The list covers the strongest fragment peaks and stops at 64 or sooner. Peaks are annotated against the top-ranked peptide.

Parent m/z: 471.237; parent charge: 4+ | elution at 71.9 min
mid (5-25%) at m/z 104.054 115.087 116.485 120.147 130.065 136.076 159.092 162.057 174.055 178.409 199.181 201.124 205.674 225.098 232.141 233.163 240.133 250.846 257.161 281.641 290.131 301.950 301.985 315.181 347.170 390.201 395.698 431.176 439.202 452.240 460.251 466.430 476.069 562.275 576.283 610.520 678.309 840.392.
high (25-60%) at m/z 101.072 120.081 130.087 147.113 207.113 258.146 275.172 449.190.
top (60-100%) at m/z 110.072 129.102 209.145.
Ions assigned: {"Imm-H": 110.072, "y1-H2O": 129.102, "Imm-F": 120.081, "b4": 449.190, "y1": 147.113, "y2-NH3": 258.146, "y2": 275.172, "Imm-Q": 101.072, "y1-NH3": 130.087, "b7(2+)": 395.698, "Imm-Y": 136.076, "b2": 225.098, "y2-H2O": 257.161, "b5": 562.275, "b4-H2O": 431.176, "b5(2+)": 281.641, "y5-NH3": 678.309, "b8(2+)": 452.240}
Assignment: HSSHLIDLFHQYEQK, probability 99%
Modified residues: none
Molecular formula: C85H124N24O25
Bond coverage: 7 of 14
Precursor neutral mass: 1880.919 Da

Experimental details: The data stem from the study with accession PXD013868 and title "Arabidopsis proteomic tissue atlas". Source organism: Arabidopsis thaliana. Digestion enzyme: trypsin. Spectra were recorded on Q Exactive HF using HCD fragmentation.